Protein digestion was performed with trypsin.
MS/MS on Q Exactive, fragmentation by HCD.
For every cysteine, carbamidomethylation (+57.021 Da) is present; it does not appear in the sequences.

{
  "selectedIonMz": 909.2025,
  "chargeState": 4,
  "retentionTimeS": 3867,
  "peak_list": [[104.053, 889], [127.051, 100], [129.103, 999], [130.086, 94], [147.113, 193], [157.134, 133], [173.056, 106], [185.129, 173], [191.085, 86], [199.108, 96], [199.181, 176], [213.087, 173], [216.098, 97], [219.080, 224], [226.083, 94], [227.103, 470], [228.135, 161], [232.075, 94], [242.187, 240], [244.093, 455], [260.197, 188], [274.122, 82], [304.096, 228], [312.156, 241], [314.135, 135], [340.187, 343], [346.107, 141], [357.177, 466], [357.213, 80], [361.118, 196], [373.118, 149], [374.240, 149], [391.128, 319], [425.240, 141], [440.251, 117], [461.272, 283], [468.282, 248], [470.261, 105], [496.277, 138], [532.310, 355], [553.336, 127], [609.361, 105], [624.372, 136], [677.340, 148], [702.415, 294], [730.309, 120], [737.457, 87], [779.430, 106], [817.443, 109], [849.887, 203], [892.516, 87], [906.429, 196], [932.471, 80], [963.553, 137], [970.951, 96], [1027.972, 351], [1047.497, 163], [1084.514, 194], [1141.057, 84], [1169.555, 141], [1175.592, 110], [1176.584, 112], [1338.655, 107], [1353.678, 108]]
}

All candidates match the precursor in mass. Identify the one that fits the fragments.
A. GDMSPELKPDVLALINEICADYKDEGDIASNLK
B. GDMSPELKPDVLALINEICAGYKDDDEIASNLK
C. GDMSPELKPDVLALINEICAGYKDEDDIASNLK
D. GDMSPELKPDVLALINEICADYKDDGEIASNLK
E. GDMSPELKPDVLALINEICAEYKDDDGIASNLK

The answer is E.

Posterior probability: 0.99
Peak identities:
mz,ion
129.103,y1-H2O
104.053,imm. M
227.103,internal PE
357.177,internal INE
244.093,internal NE
532.310,y5
1027.972,y18²⁺
340.187,internal PEL
391.128,b4
702.415,y7
461.272,y4
468.282,internal PELK
312.156,internal PDV
242.187,y2-H2O
304.096,b3
219.080,internal MS
849.887,y15²⁺
906.429,y16²⁺
361.118,internal CAE
1084.514,y19²⁺
147.113,y1
260.197,y2
213.087,internal PD
185.129,internal LA
1047.497,y10
228.135,internal IN
373.118,b4-H2O
374.240,y3
677.340,b13²⁺
425.240,internal PDVL
1169.555,b11
496.277,internal PDVLA
314.135,internal SPE
157.134,internal LA-CO
730.309,b7
440.251,internal KPDV
1176.584,y21²⁺
1175.592,y11
817.443,y8
1353.678,b13
1338.655,y12
173.056,b2
609.361,internal PDVLAL
470.261,internal LINE
216.098,internal NE-CO
970.951,y17²⁺
199.108,internal PE-CO
226.083,internal NE-H2O
130.086,y1-NH3
232.075,internal CA
191.085,internal MS-CO
1141.057,y20²⁺
274.122,internal IC
932.471,y9
357.213,y3-NH3